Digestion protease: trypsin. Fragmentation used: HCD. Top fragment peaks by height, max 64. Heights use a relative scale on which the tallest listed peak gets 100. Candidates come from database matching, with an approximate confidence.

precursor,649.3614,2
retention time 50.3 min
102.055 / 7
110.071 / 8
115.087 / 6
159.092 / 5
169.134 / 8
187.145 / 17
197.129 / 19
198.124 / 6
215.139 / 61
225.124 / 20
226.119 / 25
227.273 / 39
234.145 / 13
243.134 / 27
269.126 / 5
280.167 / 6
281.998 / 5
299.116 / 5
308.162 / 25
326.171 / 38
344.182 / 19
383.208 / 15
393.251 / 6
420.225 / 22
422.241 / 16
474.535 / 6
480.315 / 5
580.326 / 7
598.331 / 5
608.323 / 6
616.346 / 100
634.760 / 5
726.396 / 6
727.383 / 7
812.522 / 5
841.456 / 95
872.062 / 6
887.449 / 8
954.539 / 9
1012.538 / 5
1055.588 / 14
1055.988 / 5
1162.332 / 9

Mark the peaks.
102.06  a1
159.09  W immonium
169.13  int(PV-CO)
197.13  int(PV)
198.12  int(PQ-CO)
215.14  a2
225.12  b2-H2O
226.12  int(PQ)
234.15  y2
243.13  b2
326.17  b3-H2O
344.18  b3
383.21  int(PVW)
420.23  y3
422.24  int(PQPV)
598.33  y5-H2O
608.32  int(PQPVW)
616.35  y5
726.40  y6-H2O
727.38  y6-NH3
841.46  y7
954.54  y8
1055.59  y9

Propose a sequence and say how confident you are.
ELTLPQPVWSK
Confidence in the match: 99%

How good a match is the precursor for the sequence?
Since the calculated m/z is 649.3612, the error works out to +0.4 ppm.

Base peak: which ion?
What appears at m/z 616.346 is y5, namely the last 5 residues (PVWSK), charge 1+.

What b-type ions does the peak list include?
b2 and b3.

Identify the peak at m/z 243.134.
m/z 243.134 is due to b2, that is, the first 2 residues (EL), charge 1+.